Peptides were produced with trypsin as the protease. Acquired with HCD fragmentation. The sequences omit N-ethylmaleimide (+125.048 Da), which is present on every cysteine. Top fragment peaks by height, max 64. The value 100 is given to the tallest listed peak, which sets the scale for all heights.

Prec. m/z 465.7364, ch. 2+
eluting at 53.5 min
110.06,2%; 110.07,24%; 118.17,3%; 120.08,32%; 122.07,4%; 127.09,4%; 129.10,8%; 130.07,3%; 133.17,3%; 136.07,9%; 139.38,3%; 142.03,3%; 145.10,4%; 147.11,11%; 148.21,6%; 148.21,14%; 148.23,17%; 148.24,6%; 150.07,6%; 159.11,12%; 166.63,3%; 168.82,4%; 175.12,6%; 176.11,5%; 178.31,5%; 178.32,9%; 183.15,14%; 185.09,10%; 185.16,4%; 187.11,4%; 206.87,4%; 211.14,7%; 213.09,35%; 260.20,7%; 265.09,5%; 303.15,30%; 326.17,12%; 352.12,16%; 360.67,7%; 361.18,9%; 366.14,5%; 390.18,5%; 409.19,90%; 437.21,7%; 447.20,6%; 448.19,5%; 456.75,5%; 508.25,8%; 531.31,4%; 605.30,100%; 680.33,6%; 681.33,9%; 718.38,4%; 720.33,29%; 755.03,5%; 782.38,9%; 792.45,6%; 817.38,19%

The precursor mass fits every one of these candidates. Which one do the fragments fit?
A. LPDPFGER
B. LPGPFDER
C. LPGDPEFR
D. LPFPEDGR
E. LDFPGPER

A fits best.

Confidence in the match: 99%
Peak labels:
* 120.08 = Imm-F
* 175.12 = y(1)
* 183.15 = a(2)
* 185.09 = internal PD-28
* 211.14 = b(2)
* 213.09 = internal PD
* 303.15 = y(5)^2
* 326.17 = b(3)
* 360.67 = y(6)^2
* 361.18 = y(3)
* 409.19 = y(7)^2
* 508.25 = y(4)
* 605.30 = y(5)
* 720.33 = y(6)
* 817.38 = y(7)